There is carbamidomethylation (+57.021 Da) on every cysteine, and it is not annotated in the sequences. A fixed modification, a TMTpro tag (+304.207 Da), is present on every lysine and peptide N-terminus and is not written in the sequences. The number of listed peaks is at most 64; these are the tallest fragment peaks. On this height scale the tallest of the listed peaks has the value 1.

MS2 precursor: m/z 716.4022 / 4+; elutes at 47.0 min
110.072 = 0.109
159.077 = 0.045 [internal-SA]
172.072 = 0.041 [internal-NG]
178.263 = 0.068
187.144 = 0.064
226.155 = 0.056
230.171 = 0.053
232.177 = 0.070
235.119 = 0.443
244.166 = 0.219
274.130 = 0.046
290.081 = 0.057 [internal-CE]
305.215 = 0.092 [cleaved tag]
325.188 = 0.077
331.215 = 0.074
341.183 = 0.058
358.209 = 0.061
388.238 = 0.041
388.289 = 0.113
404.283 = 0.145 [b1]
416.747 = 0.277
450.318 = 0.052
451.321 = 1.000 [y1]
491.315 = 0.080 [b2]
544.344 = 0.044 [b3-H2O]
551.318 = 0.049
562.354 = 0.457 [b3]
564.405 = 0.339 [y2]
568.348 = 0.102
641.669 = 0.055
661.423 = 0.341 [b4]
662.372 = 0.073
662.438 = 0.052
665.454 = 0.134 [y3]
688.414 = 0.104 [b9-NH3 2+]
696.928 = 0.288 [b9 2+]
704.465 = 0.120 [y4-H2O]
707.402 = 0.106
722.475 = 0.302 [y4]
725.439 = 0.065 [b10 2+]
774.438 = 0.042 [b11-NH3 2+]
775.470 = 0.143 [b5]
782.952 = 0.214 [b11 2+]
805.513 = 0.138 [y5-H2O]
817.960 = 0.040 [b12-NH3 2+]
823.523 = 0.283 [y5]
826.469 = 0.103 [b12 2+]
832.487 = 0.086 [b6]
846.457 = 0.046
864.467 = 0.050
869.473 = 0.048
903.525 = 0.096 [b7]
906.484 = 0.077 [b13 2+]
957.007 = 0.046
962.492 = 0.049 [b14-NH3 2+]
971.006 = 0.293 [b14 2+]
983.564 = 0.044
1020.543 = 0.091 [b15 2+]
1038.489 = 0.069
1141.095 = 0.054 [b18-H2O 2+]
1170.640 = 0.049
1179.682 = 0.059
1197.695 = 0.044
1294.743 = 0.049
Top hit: VSAVNGAGKGDSCEVTGTIK
Estimated probability: 99%
Lower-ranked matches: nothing close
Elemental formula: C103[13C]21H211N27[15N]6O40S | Monoisotopic mass: 2861.5738 Da | Mass error: +2.0 ppm | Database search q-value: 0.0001 | Source protein: Titin (Ttn, A2ASS6) | Location: 30117-30136 | Taxon: Mus musculus | Neutral mass: 2861.580 Da

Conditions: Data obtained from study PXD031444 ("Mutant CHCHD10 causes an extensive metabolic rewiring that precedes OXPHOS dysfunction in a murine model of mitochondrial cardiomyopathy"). The sample derives from Mus musculus. The sample: material: heart. The proteins underwent trypsin digestion. How were the spectra acquired? On Orbitrap Fusion Lumos, using HCD.